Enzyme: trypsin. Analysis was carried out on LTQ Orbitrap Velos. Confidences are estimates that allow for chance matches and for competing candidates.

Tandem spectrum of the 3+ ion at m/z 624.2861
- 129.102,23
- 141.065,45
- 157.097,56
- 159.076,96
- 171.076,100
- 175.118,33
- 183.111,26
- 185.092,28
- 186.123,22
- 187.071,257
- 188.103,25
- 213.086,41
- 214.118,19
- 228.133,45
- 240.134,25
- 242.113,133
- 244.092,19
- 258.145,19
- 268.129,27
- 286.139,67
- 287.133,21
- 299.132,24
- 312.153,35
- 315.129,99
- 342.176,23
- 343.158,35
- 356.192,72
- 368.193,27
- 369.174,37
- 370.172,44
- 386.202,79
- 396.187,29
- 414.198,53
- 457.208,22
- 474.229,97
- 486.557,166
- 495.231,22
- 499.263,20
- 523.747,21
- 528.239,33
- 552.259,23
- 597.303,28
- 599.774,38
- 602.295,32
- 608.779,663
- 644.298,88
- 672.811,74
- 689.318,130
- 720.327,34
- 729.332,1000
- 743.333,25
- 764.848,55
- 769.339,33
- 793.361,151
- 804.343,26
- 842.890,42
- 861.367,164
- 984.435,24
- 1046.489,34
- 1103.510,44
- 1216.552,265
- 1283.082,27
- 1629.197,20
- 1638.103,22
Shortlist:
#1 GEVGAP(ox)GAP(ox)GGKGDSGAP(ox)GER | more likely than not, 75%
#2 other | less likely, 25%
Precursor neutral mass: 1869.836 Da
Assigned peaks:
- 129.102,23 "internal-VG-28"
- 141.065,45 "unassigned"
- 157.097,56 "internal-VG"
- 159.076,96 "a2"
- 171.076,100 "internal-P(ox)G"
- 175.118,33 "y1"
- 183.111,26 "unassigned"
- 185.092,28 "internal-AP(ox)"
- 186.123,22 "internal-GK"
- 187.071,257 "b2"
- 188.103,25 "unassigned"
- 213.086,41 "unassigned"
- 214.118,19 "unassigned"
- 228.133,45 "internal-VGA"
- 240.134,25 "unassigned"
- 242.113,133 "internal-GAP(ox)"
- 244.092,19 "unassigned"
- 258.145,19 "a3"
- 268.129,27 "b3-18"
- 286.139,67 "b3"
- 287.133,21 "y2-17"
- 299.132,24 "internal-GAP(ox)G"
- 312.153,35 "unassigned"
- 315.129,99 "unassigned"
- 342.176,23 "unassigned"
- 343.158,35 "b4"
- 356.192,72 "internal-P(ox)GGK"
- 368.193,27 "unassigned"
- 369.174,37 "unassigned"
- 370.172,44 "unassigned"
- 386.202,79 "a5"
- 396.187,29 "b5-18"
- 414.198,53 "b5"
- 457.208,22 "y4-17"
- 474.229,97 "y4"
- 486.557,166 "unassigned"
- 495.231,22 "y10^2"
- 499.263,20 "unassigned"
- 523.747,21 "y11^2"
- 528.239,33 "y5-17"
- 552.259,23 "y12^2"
- 597.303,28 "unassigned"
- 599.774,38 "y13-18^2"
- 602.295,32 "y6"
- 608.779,663 "y13^2"
- 644.298,88 "y14^2"
- 672.811,74 "y15^2"
- 689.318,130 "y7"
- 720.327,34 "y16-18^2"
- 729.332,1000 "y16^2"
- 743.333,25 "unassigned"
- 764.848,55 "y17^2"
- 769.339,33 "unassigned"
- 793.361,151 "y18^2"
- 804.343,26 "y8"
- 842.890,42 "y19^2"
- 861.367,164 "y9"
- 984.435,24 "unassigned"
- 1046.489,34 "y11"
- 1103.510,44 "y12"
- 1216.552,265 "y13"
- 1283.082,27 "unassigned"
- 1629.197,20 "unassigned"
- 1638.103,22 "unassigned"